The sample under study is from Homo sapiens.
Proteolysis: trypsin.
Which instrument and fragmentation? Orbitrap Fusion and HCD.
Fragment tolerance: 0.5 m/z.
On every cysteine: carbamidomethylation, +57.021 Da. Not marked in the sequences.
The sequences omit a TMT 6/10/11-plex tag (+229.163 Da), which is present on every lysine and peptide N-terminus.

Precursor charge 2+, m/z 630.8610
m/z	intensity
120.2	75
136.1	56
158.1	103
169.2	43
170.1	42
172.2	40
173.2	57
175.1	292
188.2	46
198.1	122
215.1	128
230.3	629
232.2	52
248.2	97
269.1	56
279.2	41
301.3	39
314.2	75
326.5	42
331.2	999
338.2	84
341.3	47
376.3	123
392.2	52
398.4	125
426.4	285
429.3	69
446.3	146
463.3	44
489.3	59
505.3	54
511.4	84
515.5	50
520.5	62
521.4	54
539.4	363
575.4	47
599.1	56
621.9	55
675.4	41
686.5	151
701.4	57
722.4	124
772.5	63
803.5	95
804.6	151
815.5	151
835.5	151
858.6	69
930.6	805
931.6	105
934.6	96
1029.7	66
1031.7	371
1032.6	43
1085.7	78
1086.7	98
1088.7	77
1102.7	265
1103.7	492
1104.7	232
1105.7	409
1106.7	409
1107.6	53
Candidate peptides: {"PVIFEDVGR": "very high"}
Elemental formula: C55[13C]4H94N13[15N]O16; Error: -0.2 ppm; Explained intensity: 47%; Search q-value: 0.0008; Protein match: Mitochondrial-processing peptidase subunit alpha (PMPCA, Q10713); Species: Homo sapiens
What each peak is: 175.1 = y1 | 232.2 = y2 | 331.2 = y3 | 446.3 = y4 | 575.4 = y5 | 722.4 = y6 | 835.5 = y7 | 934.6 = y8 | 426.4 = b2 | 539.4 = b3 | 686.5 = b4 | 815.5 = b5 | 930.6 = b6 | 1029.7 = b7 | 1086.7 = b8 | 158.1 = y1-NH3 | 314.2 = y3-NH3 | 429.3 = y4-NH3 | 398.4 = a2 | 511.4 = a3 | 621.9 = precursor-H2O^2 | 120.2 = F immonium | 931.6 = b6 13C